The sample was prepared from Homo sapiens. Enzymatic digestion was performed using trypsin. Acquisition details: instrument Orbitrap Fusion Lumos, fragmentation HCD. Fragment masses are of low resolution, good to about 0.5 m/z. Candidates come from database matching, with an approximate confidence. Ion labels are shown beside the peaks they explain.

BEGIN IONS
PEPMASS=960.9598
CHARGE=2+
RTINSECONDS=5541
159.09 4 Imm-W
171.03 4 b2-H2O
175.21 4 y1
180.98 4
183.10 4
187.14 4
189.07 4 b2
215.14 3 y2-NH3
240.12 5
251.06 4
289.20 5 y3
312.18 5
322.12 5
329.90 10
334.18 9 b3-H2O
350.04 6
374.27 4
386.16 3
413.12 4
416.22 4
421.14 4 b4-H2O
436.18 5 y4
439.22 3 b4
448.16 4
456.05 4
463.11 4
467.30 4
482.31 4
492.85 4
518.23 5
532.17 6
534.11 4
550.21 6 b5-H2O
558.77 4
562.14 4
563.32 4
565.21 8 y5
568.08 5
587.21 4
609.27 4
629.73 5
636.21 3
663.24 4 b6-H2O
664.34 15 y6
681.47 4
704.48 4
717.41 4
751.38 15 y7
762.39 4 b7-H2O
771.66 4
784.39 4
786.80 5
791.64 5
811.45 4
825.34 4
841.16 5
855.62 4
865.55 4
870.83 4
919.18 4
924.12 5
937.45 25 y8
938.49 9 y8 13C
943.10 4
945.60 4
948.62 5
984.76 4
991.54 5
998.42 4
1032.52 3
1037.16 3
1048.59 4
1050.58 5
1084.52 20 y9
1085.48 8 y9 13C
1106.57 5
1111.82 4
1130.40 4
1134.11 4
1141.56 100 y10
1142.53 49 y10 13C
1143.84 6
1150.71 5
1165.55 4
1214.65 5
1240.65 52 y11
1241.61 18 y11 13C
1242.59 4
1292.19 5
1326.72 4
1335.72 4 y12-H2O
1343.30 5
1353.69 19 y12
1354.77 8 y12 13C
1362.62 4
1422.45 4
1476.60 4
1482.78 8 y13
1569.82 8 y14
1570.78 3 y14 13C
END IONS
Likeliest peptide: TSYSELVGFWSVEFGGR
Confidence: 99%
Chemical formula: C89H125N21O27; Precursor mass error: -0.2 ppm; Intensity explained: 59%; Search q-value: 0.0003; Protein match: Protein NipSnap homolog 3B (NIPSNAP3B, Q9BS92); Protein's organism: Homo sapiens